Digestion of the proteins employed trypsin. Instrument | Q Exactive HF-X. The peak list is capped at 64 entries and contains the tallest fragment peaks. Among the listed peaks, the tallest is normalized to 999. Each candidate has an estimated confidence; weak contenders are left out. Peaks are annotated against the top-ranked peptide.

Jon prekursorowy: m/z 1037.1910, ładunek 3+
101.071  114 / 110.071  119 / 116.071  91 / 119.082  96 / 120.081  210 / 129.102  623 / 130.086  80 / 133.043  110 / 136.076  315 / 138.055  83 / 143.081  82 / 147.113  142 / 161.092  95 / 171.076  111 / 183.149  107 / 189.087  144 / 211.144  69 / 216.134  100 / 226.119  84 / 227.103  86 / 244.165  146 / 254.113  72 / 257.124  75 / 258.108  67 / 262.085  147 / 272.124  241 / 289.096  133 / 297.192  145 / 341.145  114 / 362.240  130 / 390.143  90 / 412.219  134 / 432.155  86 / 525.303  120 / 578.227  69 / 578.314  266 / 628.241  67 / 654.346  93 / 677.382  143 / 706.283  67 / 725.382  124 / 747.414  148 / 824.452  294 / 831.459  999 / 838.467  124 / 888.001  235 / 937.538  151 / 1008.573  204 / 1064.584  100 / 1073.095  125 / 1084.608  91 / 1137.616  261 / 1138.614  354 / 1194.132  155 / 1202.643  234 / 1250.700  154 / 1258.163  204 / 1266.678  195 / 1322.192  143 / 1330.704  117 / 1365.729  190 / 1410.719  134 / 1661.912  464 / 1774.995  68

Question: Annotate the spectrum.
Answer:
ion	m/z
y1 +K	147.113
y3 +SK	362.240
y5 +SE	578.314
y6 +V	677.382
y7 +F	824.452
y8 +L	937.538
y9 +A	1008.573
y10 +E	1137.616
y11 +I	1250.700
y12 +D	1365.729
y13 2+ +K	747.414
y15 +PA	1661.912
y15 2+	831.459
y16 +L	1774.995
y16 2+	888.001
y19 2+ +QEL	1073.095
y20 2+ +M	1138.614
y21 2+ +Q	1202.643
y22 2+ +Q	1266.678
y23 2+ +Q	1330.704
y24 2+ +C[+57.0215]	1410.719
b2 +ST	189.087
b5 +TC[+57.0215]Q	578.227
b6 +Q	706.283
y1-H2O	129.102
y1-NH3	130.086
y19-NH3 2+	1064.584
y21-NH3 2+	1194.132
y22-NH3 2+	1258.163
y23-NH3 2+	1322.192
b2-H2O	171.076
b3-H2O	272.124
b4-H2O	432.155
a2	161.092
LP-CO internal	183.149
LP internal	211.144
SK internal	216.134
QQ internal	257.124
QE internal	258.108
TC[+57.0215] internal	262.085
C[+57.0215]Q internal	289.096
PAK internal	297.192
TC[+57.0215]Q internal	390.143
PAKD internal	412.219
PAKDI internal	525.303
PAKDIE internal	654.346
Q immonium	101.071
F immonium	120.081
C(cam) immonium	133.043

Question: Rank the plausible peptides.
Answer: STTC[+57.0215]QQQMQELLPAKDIEALFVSESKK (prob. 0.99)

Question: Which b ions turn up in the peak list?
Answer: b2, b5 and b6.

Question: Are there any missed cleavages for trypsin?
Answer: The enzyme failed to cut after K15 and K26, giving a count of 2.

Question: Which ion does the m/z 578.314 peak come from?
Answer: Assignment for m/z 578.314: y5, i.e. the last 5 residues (SESKK), charge 1+.

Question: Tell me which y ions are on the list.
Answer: y1, y3, y5, y6, y7, y8, y9, y10, y11, y12, y13, y15, y16, y19, y20, y21, y22, y23 and y24.